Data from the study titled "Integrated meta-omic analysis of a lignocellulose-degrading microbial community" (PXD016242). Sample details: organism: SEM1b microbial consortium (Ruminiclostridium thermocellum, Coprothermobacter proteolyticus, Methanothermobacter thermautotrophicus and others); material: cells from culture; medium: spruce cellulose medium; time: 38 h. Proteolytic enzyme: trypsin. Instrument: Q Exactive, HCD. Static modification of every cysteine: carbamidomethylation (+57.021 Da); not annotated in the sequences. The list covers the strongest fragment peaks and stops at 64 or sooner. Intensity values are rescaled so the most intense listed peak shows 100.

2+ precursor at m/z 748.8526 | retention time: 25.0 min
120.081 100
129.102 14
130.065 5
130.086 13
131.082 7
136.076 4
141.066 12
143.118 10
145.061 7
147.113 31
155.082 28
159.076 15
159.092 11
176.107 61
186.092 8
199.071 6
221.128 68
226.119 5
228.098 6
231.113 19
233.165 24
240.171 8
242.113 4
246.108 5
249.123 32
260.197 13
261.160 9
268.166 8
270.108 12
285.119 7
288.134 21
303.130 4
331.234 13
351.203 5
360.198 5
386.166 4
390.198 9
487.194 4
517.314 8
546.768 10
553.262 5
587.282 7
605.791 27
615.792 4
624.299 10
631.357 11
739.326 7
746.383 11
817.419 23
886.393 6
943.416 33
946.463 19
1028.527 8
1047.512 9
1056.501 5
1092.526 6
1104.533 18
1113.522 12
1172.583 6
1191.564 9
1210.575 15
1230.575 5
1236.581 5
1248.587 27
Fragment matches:
120.081 → imm. F
129.102 → y1-H2O
130.086 → y1-NH3
131.082 → internal TG-CO
141.066 → internal TG-H2O
145.061 → internal GS
147.113 → y1
159.076 → internal TG
159.092 → imm. W
221.128 → a2
228.098 → internal TGS-H2O
231.113 → b2-H2O
246.108 → internal TGS
249.123 → b2
260.197 → y2
288.134 → b3-H2O
303.130 → internal TGSG
331.234 → y3
487.194 → internal ADNW
517.314 → y4
587.282 → y11-H2O^2
615.792 → y12-H2O^2
631.357 → y5
746.383 → y6
817.419 → y7
946.463 → y8
1047.512 → y9
1104.533 → y10
1191.564 → y11
1230.575 → y12-H2O
1248.587 → y12
Leading candidate: FTGSGTEADNWAIK
Reliability: high
Mods: none
Precursor error: -2.5 ppm
Explained intensity: 59%
Observed mass: 1495.691 Da
Specificity: one end was not made by the enzyme
Residues whose order the peaks leave open: F1-T2